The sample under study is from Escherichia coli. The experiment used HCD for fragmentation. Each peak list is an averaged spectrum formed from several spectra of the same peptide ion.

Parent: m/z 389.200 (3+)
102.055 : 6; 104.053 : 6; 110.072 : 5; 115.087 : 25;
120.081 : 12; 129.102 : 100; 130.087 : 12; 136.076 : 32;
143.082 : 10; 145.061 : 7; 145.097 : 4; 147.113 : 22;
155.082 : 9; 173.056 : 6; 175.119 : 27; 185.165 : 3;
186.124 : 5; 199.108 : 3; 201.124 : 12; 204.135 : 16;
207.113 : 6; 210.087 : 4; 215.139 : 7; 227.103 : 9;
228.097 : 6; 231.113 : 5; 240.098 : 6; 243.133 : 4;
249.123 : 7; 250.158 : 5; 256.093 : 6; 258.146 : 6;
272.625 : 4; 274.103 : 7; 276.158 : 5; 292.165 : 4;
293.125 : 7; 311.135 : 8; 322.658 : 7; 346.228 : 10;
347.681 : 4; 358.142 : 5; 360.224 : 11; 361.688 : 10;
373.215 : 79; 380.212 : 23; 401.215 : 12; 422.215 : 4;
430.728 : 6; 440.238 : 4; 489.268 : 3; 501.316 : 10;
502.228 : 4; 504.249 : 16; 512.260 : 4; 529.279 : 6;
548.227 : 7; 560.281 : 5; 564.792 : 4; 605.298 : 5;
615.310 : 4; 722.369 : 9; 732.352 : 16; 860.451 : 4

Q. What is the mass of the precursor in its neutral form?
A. With 1.00728 as the proton mass, (m/z − 1.00728) × 3 = 1164.578 Da.

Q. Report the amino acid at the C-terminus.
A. The residue is lysine (K).

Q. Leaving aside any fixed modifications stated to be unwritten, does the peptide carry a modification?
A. No, there is none to report.

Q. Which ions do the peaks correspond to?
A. 147.113 [y(1)], 204.135 [y(2)], 360.224 [y(4)], 489.268 [y(5)], 732.352 [y(7)], 860.451 [y(8)], 430.728 [y(8)++], 512.260 [y(9)++], 143.082 [b(2)], 129.102 [y(1)-H2O], 130.087 [y(1)-NH3], 186.124 [y(2)-H2O], 422.215 [y(8)-NH3++], 115.087 [a(2)], 102.055 [imm(E)], 136.076 [imm(Y)]

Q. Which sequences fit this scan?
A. AAYKNEEGVGK
Match probability: 0.99

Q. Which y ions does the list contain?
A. y1, y2, y4, y5, y7, y8 and y9.

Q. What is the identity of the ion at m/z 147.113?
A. The peak at m/z 147.113 belongs to y(1), i.e. the last residue (K), charge 1+.

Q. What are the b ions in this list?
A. b2.